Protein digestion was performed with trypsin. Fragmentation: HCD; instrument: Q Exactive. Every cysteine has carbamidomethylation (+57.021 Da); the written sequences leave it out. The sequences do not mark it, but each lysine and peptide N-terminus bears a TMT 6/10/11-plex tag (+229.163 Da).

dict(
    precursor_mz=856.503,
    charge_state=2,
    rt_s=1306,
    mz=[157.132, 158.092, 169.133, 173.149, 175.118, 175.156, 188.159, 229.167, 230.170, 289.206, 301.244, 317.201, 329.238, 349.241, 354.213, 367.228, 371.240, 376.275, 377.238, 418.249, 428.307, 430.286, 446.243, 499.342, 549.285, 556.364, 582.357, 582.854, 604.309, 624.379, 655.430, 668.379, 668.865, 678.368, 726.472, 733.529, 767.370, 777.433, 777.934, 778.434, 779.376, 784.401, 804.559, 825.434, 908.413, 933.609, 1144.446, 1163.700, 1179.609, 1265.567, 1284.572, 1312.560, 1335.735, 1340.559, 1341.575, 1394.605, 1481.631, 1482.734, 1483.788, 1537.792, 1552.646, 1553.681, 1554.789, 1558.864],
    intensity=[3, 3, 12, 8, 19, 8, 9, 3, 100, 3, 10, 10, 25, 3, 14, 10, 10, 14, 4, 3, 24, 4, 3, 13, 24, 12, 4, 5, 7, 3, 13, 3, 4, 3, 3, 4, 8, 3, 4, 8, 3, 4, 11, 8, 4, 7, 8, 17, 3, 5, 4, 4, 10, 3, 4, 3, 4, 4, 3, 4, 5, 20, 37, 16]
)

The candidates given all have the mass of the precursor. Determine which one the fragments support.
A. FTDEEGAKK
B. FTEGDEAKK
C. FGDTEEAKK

Answer: C
Series b and y, matched ions: 8 for A, 10 for B and 13 for C.

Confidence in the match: high
Ion assignments: 230.170 (tag ion), 349.241 (a1), 376.275 (y1), 377.238 (b1), 549.285 (b3), 582.357 (y6++), 582.854 (y6++ iso1), 668.379 (y8++), 668.865 (b8++), 733.529 (y2), 779.376 (b5), 804.559 (y3), 908.413 (b6), 933.609 (y4), 1163.700 (y6), 1335.735 (y8)